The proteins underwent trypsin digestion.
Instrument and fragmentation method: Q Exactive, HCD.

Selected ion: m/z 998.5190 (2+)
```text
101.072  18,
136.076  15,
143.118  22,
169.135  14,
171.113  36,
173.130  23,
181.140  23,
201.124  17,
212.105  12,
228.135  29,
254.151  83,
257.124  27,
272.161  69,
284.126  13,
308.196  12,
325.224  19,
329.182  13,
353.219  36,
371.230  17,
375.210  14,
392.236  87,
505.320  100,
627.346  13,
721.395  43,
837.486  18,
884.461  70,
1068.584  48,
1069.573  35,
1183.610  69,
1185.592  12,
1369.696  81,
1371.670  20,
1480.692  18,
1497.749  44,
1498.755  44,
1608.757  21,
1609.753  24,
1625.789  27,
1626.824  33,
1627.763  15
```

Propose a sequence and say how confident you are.
GLTVQQWDALYTDLPNR[+6.0201] - 0.99

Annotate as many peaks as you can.
- 101.072: immonium Q
- 136.076: immonium Y
- 143.118: a2
- 171.113: b2
- 173.130: int. TV-CO
- 181.140: y1
- 201.124: int. TV
- 212.105: int. PN
- 228.135: int. VQ
- 254.151: b3-H2O
- 257.124: int. QQ
- 272.161: b3
- 329.182: int. TVQ
- 353.219: b4-H2O
- 371.230: b4
- 375.210: y3-NH3
- 392.236: y3
- 505.320: y4
- 627.346: b6
- 721.395: y6
- 884.461: y7
- 1068.584: y9
- 1183.610: y10
- 1369.696: y11
- 1497.749: y12
- 1498.755: y12 13C

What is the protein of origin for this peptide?
Phosphoacetylglucosamine mutase (PGM3, O95394), residues 434 to 450.

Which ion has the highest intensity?
m/z 505.320 is assigned as y4, that is, the last 4 residues (LPNR), charge 1+.

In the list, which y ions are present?
y1, y3, y4, y6, y7, y9, y10, y11 and y12.

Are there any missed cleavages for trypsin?
None.